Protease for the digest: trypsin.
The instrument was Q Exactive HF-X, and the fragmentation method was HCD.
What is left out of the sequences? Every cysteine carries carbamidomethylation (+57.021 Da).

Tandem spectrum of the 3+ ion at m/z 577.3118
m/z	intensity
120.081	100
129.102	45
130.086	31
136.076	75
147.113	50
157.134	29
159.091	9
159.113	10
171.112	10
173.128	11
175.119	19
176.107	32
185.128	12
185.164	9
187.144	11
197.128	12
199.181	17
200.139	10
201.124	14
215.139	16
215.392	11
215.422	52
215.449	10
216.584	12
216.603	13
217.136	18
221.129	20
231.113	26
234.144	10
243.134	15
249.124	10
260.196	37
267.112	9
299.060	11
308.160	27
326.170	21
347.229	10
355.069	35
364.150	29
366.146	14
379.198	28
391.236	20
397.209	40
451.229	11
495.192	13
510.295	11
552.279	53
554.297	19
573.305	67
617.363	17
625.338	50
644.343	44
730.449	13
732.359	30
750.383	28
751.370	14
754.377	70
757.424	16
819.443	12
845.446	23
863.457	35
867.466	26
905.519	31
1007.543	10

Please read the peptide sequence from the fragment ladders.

Precursor m/z 577.3118 at 3+ works out to 1728.914 Da neutral mass.

Series: y; read from: C-terminus; start: water plus a proton (19.018):
y1 147.113: +128.095 = K
y2 260.196: +113.083 = L/I
y3 391.236: +131.040 = M
y4 554.297: +163.061 = Y
y5 625.338: +71.041 = A
y6 754.377: +129.039 = E
y7 867.466: +113.089 = L/I
From the last y ion up to MH+: 862.45 = an unresolved gap

Here is the b series, read from the N-terminus and starting from a proton (1.007):
b2 185.128: +184.121 = a mass that would fit A + L/I
b4 451.229: +266.101 = a mass that would fit E + H
b5 552.279: +101.050 = T
b7 750.383: +198.104 = a mass that would fit P + T
b8 863.457: +113.074 = L/I

The steps fix <gap 184.121><gap 266.101>T<gap 198.104>LLEAYMLK, where a mass stands for residues that they leave open. L = Leu or Ile.

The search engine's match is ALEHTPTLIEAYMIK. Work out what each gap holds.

AL accounts for the 184.121 gap (calc. 184.121).
EH accounts for the 266.101 gap (calc. 266.102).
PT accounts for the 198.104 gap (calc. 198.100).
The peptide's calculated mass is 1728.912 Da.

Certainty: 99%
Ions assigned: {"y1 +K": 147.113, "y2 +I": 260.196, "y3 +M": 391.236, "y4 +Y": 554.297, "y5 +A": 625.338, "y6 +E": 754.377, "y7 +I": 867.466, "b2 +AL": 185.128, "b4 +EH": 451.229, "b5 +T": 552.279, "b7 +PT": 750.383, "b8 +L": 863.457, "y1-H2O": 129.102, "y1-NH3": 130.086, "b7-H2O": 732.359, "b8-H2O": 845.446, "a2": 157.134, "EAY internal": 364.150, "AYM internal": 366.146, "EAYM internal": 495.192, "imm(Y)": 136.076}